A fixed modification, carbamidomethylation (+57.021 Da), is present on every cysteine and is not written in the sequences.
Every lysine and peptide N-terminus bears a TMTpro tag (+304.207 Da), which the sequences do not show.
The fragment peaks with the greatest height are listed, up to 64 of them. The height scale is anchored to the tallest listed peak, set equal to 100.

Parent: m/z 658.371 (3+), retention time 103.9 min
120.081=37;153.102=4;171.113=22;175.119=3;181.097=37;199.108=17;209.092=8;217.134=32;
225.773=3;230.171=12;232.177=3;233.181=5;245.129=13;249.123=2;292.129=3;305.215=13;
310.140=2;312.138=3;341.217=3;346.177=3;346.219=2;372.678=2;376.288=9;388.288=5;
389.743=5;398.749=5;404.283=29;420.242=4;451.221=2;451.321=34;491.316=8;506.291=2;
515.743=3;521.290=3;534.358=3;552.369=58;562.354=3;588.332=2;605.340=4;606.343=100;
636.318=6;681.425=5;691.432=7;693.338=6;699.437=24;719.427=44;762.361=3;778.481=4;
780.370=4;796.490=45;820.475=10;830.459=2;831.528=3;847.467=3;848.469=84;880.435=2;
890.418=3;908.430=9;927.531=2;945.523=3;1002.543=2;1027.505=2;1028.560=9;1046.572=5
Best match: VSDIEPTMPFTK 0.99
Molecular formula: C77[13C]14H147N15[15N]4O26S; Monoisotopic mass: 1972.0836 Da; Bonds covered: 11 of 11; Protein match: Presequence protease, mitochondrial (Pitrm1, A0A0G2K6D5); Taxon: Rattus norvegicus; Residues the ladder does not order: none
Fragment ions: 120.081 (imm(F)), 171.113 (internal-PT-CO), 181.097 (internal-PT-H2O), 199.108 (internal-PT), 217.134 (internal-PF-CO), 245.129 (internal-PF), 249.123 (internal-FT), 305.215 (whole tag), 341.217 (y3-H2O++), 346.177 (internal-PFT), 376.288 (a1), 389.743 (y4-H2O++), 398.749 (y4++), 404.283 (b1), 451.321 (y1), 491.316 (b2), 534.358 (y2-H2O), 552.369 (y2), 588.332 (b3-H2O), 606.343 (b3), 681.425 (y3-H2O), 691.432 (a4), 699.437 (y3), 719.427 (b4), 778.481 (y4-H2O), 796.490 (y4), 820.475 (a5), 830.459 (b5-H2O), 848.469 (b5), 927.531 (y5), 945.523 (b6), 1046.572 (b7)

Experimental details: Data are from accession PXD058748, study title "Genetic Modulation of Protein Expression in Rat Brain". Source species: Rattus norvegicus. The proteins were cleaved with trypsin. Run on Orbitrap Fusion, fragmented with HCD.